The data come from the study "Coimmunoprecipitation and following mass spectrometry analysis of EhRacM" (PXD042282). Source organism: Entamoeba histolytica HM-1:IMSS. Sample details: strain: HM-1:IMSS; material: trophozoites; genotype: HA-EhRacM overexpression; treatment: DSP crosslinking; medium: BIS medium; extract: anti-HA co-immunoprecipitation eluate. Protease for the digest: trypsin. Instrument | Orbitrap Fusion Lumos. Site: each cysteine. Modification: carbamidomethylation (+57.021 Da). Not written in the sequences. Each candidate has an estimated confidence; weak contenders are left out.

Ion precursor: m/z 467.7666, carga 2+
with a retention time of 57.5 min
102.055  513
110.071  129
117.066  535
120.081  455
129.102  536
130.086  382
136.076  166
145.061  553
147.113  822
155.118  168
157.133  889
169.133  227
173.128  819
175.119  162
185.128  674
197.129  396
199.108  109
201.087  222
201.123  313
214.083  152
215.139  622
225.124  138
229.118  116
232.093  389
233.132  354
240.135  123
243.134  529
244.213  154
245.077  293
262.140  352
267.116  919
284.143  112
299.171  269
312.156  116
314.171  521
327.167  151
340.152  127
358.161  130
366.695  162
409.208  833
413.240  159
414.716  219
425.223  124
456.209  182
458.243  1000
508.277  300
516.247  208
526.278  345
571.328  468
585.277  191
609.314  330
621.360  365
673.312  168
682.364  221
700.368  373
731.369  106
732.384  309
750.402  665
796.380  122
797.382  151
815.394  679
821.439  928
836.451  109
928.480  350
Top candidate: IAELVFDK
Estimated confidence: 99%
Molecular formula: C44H71N9O13; Calculated mass: 933.5171 Da; Precursor mass error: +1.6 ppm; Matched intensity: 37%; Cleavages seen: 7 of 7; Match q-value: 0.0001; Protein: Purine nucleoside phosphorylase, putative (EHI_200080, C4M7M1); Protein's organism: Entamoeba histolytica; Stretches of unproven order: none
Ions assigned: y1 at 147.113, y2 at 262.140, y3 at 409.208, y4 at 508.277, y5 at 621.360, y6 at 750.402, y7 at 821.439, b2 at 185.128, b3 at 314.171, y1-H2O at 129.102, y1-NH3 at 130.086, a2 at 157.133, internal AELV at 413.240, Imm-E at 102.055, Imm-F at 120.081